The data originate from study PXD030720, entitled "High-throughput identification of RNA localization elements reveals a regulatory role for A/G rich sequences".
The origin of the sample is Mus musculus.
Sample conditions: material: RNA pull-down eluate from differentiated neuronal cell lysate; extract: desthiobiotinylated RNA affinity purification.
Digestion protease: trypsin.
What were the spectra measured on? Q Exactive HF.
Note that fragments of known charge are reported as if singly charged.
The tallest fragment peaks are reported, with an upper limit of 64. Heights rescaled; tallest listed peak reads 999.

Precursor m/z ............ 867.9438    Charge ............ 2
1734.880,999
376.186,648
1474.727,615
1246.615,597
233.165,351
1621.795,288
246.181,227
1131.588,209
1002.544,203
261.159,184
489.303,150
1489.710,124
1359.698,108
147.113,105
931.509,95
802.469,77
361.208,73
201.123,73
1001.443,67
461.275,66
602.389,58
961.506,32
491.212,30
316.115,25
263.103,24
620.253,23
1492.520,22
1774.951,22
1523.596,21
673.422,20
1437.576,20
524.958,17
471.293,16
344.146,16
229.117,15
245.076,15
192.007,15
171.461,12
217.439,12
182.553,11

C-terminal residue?
Lysine, written K.

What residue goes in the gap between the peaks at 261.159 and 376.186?
The observed gap, 115.027, agrees with the residue mass of aspartate (D), 115.027.

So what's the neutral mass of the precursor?
1733.873 Da, from (m/z − 1.00728) × 2.

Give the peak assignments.
y1 147.113 | int(DI-CO) 201.123 | int(DI) 229.117 | a2 233.165 | int(DE) 245.076 | y2 246.181 | b2 261.159 | int(FD) 263.103 | int(DEA) 316.115 | int(DID) 344.146 | y3 361.208 | b3 376.186 | y4-H2O 471.293 | y4 489.303 | int(FDID) 491.212 | y5 602.389 | y6 673.422 | y7 802.469 | y8 931.509 | y9 1002.544 | y10 1131.588 | y11 1246.615 | y12 1359.698 | y13 1474.727 | b13 1489.710 | y14 1621.795 | prec 1734.880

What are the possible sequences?
IFDIDEAEEAIKDVK, secure

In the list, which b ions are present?
b2, b3 and b13.

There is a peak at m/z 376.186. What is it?
m/z 376.186 is due to b3, that is, the first 3 residues (IFD), charge 1+.